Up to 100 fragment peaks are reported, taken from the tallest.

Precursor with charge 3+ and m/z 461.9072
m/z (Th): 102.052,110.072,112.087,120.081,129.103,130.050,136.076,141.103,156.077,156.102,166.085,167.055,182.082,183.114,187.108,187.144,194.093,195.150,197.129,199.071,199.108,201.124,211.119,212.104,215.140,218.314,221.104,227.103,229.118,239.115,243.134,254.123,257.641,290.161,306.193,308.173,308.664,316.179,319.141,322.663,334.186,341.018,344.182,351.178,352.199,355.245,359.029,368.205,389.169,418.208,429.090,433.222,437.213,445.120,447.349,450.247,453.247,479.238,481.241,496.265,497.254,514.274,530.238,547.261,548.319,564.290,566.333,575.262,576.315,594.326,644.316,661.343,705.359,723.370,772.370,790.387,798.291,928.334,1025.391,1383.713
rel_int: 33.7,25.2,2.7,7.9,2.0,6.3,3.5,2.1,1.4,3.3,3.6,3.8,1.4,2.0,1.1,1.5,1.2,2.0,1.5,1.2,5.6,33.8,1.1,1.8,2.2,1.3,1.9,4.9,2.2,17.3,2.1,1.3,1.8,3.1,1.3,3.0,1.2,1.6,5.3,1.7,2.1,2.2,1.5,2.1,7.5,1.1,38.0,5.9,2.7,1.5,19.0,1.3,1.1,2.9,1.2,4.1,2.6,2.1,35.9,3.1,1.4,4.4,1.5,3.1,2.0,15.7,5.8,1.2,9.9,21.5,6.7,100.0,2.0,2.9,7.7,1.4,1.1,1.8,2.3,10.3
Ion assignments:
y1 +F 166.085
y3 +RQ 450.247
y4 +N 564.290
y5 +P 661.343
y6 +E 790.387
b2 +HT 239.115
b3 +I 352.199
b4 +E 481.241
b5 +L 594.326
b6 +E 723.370
y3-NH3 433.222
y4-NH3 547.261
y5-NH3 644.316
y5-NH3^2 322.663
y6-H2O 772.370
b2-H2O 221.104
b3-H2O 334.186
b5-H2O 576.315
b6-H2O 705.359
a2 211.119
a4 453.247
a5 566.333
precursor 1383.713
internal-TI-CO 187.144
internal-TI-H2O 197.129
internal-EP-CO 199.108
internal-PN 212.104
internal-TI 215.140
internal-EP 227.103
internal-IE 243.134
internal-TIE 344.182
internal-PNR 368.205
internal-PNRQ 496.265
imm H 110.072
imm R-NH3 112.087
imm F 120.081
Potential peptides:
1. HTIELEPNRQF (very high, 99%)
Mods: none; Intensity explained: 61%; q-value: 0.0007; Taxon: Homo sapiens; Order taken from the database: H1-T2, R9-Q10

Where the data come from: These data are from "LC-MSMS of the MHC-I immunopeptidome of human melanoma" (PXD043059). Sample: Homo sapiens. Experimental condition: extract: MHC class I immunoprecipitated peptides. The peptides were measured without protease digestion. Instrument for these spectra: orbitrap.